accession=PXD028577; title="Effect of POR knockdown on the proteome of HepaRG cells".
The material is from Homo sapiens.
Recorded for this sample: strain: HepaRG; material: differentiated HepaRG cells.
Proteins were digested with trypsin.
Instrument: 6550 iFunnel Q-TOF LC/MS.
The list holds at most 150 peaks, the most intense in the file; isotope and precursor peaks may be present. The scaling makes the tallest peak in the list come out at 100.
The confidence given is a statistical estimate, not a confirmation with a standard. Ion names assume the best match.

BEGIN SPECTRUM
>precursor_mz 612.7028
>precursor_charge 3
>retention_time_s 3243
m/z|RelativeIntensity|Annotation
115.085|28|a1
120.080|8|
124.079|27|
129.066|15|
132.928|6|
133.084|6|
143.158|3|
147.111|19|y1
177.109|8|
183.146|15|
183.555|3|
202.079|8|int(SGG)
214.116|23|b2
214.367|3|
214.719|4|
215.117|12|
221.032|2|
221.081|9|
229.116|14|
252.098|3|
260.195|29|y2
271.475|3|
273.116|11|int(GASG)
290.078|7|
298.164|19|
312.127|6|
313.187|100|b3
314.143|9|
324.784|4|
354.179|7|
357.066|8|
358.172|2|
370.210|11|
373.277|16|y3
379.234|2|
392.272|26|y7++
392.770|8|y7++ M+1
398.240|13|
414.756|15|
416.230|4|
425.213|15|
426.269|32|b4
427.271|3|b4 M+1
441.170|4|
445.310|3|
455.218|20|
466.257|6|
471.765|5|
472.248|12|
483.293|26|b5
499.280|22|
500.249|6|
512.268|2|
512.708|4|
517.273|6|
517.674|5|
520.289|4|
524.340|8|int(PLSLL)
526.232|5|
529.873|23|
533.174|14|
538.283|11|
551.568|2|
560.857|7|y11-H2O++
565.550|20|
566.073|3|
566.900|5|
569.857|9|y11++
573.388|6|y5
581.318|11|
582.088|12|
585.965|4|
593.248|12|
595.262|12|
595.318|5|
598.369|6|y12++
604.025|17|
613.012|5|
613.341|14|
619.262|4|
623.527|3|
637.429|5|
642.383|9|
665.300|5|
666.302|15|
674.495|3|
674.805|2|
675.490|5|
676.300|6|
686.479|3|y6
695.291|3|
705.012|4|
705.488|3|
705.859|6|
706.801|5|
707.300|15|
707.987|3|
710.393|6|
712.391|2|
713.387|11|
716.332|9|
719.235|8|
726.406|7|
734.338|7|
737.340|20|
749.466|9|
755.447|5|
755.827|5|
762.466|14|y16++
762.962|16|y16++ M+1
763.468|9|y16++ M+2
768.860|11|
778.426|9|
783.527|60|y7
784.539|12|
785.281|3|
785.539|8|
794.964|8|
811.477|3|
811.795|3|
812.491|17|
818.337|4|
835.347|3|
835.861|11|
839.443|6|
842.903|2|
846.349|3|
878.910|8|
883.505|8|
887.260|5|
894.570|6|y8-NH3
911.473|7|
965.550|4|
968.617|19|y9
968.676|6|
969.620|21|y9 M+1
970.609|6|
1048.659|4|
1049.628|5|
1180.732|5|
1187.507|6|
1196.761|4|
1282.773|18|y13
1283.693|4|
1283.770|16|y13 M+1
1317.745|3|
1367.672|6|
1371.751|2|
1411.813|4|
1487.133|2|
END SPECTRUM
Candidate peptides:
* [Carbamyl]-VAVLGASGGIGQPLSLLLK [fairly high]
Elemental formula: C83H146N22O24
Calculated mass: 1835.0880 Da
Matched intensity: 37%
From protein: Malate dehydrogenase, mitochondrial (MDH2, P40926)
Species: Homo sapiens